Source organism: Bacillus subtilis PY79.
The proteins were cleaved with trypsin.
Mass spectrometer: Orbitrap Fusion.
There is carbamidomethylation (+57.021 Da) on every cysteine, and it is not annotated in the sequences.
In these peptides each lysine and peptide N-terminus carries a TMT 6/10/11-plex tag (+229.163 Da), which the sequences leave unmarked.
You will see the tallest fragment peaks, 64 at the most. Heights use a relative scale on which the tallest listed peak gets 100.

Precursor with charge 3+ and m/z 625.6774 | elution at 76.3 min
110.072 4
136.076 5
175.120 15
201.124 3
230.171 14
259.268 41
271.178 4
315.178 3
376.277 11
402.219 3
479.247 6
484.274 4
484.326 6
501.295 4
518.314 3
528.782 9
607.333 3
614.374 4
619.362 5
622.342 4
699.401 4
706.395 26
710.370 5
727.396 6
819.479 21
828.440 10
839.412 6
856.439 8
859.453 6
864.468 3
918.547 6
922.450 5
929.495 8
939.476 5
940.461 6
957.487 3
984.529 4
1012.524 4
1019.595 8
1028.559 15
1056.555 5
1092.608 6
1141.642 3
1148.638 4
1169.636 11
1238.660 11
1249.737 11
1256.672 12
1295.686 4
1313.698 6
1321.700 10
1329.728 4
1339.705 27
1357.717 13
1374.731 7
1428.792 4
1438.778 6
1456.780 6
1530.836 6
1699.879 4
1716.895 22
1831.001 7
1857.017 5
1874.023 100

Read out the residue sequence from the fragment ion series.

The precursor, m/z 625.6774 with charge state 3+, has neutral mass 1874.010 Da.

y ions: C-terminus first, starting mass water plus a proton (19.018):
y1 175.120: +156.102 = R
y 518.314: +343.194 = a gap, left open
y 619.362: +101.048 = T
y 706.395: +87.033 = S
y 819.479: +113.084 = L/I
y 918.547: +99.068 = V
y 1019.595: +101.048 = T
y 1148.638: +129.043 = E
y 1374.731: +226.093 = a gap consistent with E + P
y 1530.836: +156.105 = R
MH+ exceeds the last y ion by 344.18, corresponding to D with the terminal +229.16

The b ions, taken from the N-terminus, build up from a proton (1.007):
b2 501.295: +500.288 = a gap consistent with D + R, after taking off the terminal +229.16
b4 727.396: +226.101 = a gap consistent with E + P
b5 856.439: +129.043 = E
b6 957.487: +101.048 = T
b7 1056.555: +99.068 = V
b8 1169.636: +113.081 = L/I
b9 1256.672: +87.036 = S
b10 1357.717: +101.045 = T
b11 1456.780: +99.063 = V
The last b ion falls 400.23 short of MH+ minus water, which corresponds to a gap, left open

From b 1456.780, y 175.120 and the neutral mass: 244.12 = a gap consistent with F + P, or L/I + M

That gives DR[226.101 Da]ETVLSTV[244.12 Da]R; these steps do not settle the rest. L stands for leucine or isoleucine, which have the same mass.

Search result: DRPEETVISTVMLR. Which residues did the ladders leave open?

PE weighs 226.095, for the gap of 226.101.
ML weighs 244.125, for the gap of 244.12.
The peptide's calculated mass is 1874.013 Da.

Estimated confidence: 99%
Peak annotations:
  175.12 y1
  201.12 internal-TV
  230.17 tag ion
  271.18 y2-NH3
  402.22 y3-NH3
  479.25 b6 2+
  484.27 b2-NH3
  501.30 b2
  518.31 y4
  528.78 b7 2+
  619.36 y5
  699.40 a4
  706.40 y6
  710.37 b4-NH3
  727.40 b4
  819.48 y7
  828.44 a5
  839.41 b5-NH3
  856.44 b5
  918.55 y8
  929.50 a6
  939.48 b6-H2O
  940.46 b6-NH3
  957.49 b6
  1019.60 y9
  1028.56 a7
  1056.56 b7
  1141.64 a8
  1148.64 y10
  1169.64 b8
  1238.66 b9-H2O
  1256.67 b9
  1329.73 a10
  1339.71 b10-H2O
  1357.72 b10
  1374.73 y12
  1428.79 a11
  1438.78 b11-H2O
  1456.78 b11
  1530.84 y13